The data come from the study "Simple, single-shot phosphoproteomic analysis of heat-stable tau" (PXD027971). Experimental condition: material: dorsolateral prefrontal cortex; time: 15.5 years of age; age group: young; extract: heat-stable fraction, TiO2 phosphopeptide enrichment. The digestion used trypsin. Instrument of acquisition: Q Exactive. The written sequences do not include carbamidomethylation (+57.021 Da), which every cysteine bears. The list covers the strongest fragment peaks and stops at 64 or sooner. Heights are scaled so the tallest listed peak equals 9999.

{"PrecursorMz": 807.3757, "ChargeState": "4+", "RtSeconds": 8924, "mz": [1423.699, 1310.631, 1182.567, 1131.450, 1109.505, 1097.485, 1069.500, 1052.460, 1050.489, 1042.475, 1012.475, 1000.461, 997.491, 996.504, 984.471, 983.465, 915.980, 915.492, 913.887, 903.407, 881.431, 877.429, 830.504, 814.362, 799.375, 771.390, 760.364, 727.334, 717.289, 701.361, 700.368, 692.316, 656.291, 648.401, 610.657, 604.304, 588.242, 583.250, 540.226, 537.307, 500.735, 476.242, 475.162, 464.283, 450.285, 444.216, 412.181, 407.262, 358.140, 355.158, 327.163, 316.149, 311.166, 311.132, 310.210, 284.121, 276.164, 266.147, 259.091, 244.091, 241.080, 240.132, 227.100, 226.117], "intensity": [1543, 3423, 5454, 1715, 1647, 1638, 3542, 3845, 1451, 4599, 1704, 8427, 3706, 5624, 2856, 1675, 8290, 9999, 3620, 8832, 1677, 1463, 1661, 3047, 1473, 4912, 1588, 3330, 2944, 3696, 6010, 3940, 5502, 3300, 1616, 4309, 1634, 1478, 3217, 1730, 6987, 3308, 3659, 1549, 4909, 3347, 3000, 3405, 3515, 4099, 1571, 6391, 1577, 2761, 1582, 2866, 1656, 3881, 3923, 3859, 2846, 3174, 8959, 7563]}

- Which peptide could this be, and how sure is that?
  SEEEIEPMEGPAPPVLIQLS[Phospho]PPNTDAETR (high)

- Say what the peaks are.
  y17-98^2+ (915.492) | y8 (903.407) | y9 (1000.461) | internal GPA (226.117) | y9^2+ (500.735) | y11-98 (1182.567) | internal EGPA (355.158) | y6 (692.316) | internal PAP (266.147) | b4 (475.162) | internal EPM (358.140) | y12-98 (1310.631) | internal PPVL (407.262) | y4 (476.242) | internal PPVLIQ (648.401) | b6 (717.289) | internal EGP (284.121) | b10 (1131.450) | y2 (276.164) | b5 (588.242) | internal PVL (310.210) | y13-98 (1423.699) | internal PMEGPA (583.250)

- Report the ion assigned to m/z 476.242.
  That's y4 at m/z 476.242, in other words the last 4 residues (AETR), charge 1+.